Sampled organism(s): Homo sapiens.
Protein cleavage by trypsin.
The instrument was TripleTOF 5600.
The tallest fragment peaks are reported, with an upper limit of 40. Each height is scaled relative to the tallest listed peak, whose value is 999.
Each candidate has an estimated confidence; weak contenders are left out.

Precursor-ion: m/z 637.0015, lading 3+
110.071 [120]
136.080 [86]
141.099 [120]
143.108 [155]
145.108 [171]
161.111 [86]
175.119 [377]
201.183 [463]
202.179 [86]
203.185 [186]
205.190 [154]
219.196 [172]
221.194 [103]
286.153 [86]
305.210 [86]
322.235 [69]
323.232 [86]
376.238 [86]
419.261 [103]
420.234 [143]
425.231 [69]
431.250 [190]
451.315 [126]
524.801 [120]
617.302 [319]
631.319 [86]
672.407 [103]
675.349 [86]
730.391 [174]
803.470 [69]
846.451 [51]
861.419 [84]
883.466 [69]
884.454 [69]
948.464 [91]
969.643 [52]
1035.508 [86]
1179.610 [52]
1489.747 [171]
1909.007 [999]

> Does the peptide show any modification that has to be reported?
Yes. Modification entry: an iTRAQ 8-plex tag on the N-terminus.

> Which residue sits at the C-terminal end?
That is arginine (R).

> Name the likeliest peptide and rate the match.
[iTRAQ8plex]-DRLGQSSMLGEQGAR, 0.99

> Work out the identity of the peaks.
y1 (175.119); y3-NH3 (286.153); whole tag (305.210); b1 (420.234); y6 (617.302); parent-NH3+++ (631.319); b3-NH3 (672.407); b10++ (675.349); y7 (730.391); y8 (861.419); y9 (948.464); y10 (1035.508); b8 (1179.610); y14 (1489.747)

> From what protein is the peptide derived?
Laminin subunit beta-3 (LAMB3, Q13751), residues 1090 to 1104.